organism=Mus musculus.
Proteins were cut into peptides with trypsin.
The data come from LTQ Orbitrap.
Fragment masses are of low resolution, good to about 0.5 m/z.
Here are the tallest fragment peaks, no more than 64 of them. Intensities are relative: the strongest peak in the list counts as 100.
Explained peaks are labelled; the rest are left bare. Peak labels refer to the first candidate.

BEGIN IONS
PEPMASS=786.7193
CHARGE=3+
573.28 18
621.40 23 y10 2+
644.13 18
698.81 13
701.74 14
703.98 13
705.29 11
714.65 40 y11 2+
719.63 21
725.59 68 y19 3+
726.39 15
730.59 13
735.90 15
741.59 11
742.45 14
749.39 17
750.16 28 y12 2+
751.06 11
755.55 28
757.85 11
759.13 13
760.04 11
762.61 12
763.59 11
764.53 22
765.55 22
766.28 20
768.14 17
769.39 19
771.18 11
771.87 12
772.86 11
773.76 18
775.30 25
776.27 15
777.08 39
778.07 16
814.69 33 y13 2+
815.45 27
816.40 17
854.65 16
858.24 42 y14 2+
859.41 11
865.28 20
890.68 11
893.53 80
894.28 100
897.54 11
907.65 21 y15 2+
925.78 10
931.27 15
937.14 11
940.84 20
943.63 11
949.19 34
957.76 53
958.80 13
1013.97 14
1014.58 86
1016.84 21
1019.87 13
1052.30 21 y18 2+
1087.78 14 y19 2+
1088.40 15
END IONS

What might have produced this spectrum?
[+42.0106]-AAAAM[+15.9949]AVSEAWPELELAERER, confident, 99%

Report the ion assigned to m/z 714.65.
m/z 714.65 represents y11 2+, namely the last 11 residues (WPELELAERER), charge 2+.